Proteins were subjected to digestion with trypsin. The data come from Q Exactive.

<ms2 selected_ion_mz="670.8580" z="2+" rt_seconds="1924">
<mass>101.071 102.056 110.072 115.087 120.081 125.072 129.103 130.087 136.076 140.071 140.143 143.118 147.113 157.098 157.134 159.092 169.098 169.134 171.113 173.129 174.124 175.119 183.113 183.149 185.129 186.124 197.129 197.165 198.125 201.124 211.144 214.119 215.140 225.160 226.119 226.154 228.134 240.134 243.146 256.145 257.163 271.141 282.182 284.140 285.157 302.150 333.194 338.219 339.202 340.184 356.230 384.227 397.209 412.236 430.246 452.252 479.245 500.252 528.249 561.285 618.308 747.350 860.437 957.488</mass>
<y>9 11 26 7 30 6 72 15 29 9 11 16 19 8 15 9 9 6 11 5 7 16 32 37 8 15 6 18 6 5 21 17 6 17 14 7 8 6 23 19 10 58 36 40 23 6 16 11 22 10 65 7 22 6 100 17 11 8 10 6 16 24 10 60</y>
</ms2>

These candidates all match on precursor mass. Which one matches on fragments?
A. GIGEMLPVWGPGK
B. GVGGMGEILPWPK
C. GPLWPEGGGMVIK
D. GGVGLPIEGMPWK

Option D. b and y ions with a match: 3 for A, 5 for B, 1 for C and 12 for D.

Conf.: 0.99
Ion assignments:
* 147.113 = y1
* 333.194 = y2
* 430.246 = y3
* 561.285 = y4
* 618.308 = y5
* 747.350 = y6
* 860.437 = y7
* 957.488 = y8
* 479.245 = y8(2+)
* 214.119 = b3
* 271.141 = b4
* 384.227 = b5
* 129.103 = y1-H2O
* 130.087 = y1-NH3
* 412.236 = y3-H2O
* 186.124 = a3
* 243.146 = a4
* 356.230 = a5
* 397.209 = int. PIEG
* 528.249 = int. PIEGM
* 102.056 = immonium E
* 159.092 = immonium W